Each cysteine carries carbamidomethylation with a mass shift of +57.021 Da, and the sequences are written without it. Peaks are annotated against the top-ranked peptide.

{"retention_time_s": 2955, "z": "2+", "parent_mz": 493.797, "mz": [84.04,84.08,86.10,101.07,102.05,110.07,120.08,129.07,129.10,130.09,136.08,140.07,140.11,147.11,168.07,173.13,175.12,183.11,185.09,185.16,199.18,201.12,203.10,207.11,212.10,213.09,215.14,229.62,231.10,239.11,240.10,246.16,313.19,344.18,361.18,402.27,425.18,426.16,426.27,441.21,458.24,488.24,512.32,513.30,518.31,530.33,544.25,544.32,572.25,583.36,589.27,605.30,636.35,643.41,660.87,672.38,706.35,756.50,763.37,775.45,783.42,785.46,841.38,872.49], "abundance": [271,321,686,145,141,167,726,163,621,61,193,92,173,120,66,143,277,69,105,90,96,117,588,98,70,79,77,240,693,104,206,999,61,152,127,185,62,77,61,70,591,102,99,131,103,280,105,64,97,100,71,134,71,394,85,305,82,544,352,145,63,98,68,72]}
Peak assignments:
y1 +K 147.11
y3 +K(prop)A 402.27
y4 +Q 530.33
y5 +I 643.41
y6 +L 756.50
b2 +TE 231.10
b3 +L 344.18
y1-H2O 129.10
y1-NH3 130.09
y2-NH3 201.12
y4-H2O 512.32
y4-NH3 513.30
b2-H2O 213.09
a2 203.10
internal-IQK(prop) 426.27
E-H2O immonium 84.04
K-NH3 immonium 84.08
L/I immonium 86.10
Q immonium 101.07
E immonium 102.05
Leading candidate: TELIQK(prop)AK (confidence 90%)
Calculated monoisotopic mass: 985.5808 Da; Source protein: 14-3-3 protein theta (YWHAQ, P27348); Organism: Homo sapiens

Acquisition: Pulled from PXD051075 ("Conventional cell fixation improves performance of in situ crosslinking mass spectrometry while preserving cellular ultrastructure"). Species in the dataset: Escherichia coli and Homo sapiens. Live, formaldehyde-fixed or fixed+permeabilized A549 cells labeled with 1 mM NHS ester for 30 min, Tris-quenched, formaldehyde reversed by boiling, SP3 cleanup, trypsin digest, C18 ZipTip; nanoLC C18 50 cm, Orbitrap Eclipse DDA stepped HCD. Sample details: strain: A549; material: cells; treatment: no fixation; dose: 1 mM labeling reagent; time: 30 min labeling; medium: Ham's F-12K with 10% FBS. The proteins underwent trypsin digestion. MS2 spectra: HCD, acquired on Orbitrap Eclipse.